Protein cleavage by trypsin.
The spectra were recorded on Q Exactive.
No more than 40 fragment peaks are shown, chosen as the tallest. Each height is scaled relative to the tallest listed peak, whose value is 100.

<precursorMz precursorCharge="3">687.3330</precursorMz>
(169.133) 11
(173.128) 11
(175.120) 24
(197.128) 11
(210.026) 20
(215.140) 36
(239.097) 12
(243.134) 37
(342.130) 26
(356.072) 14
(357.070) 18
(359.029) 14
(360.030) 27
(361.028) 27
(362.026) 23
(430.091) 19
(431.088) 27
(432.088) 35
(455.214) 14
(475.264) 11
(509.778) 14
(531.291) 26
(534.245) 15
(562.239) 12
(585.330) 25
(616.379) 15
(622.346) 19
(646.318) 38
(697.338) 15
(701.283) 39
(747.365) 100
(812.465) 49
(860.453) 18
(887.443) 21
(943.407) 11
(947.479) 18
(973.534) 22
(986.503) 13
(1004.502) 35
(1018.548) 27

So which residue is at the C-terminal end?
R, arginine.

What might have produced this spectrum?
LEPEDIMDLGSITDEQVR (confidence 99%)

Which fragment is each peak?
175.120 -> y1, 215.140 -> a2, 243.134 -> b2, 342.130 -> internal-PED, 455.214 -> internal-PEDI, 531.291 -> y4, 646.318 -> y5, 697.338 -> b6, 701.283 -> internal-PEDIMD, 747.365 -> y6, 860.453 -> y7, 943.407 -> b8, 947.479 -> y8, 986.503 -> y9-H2O, 1004.502 -> y9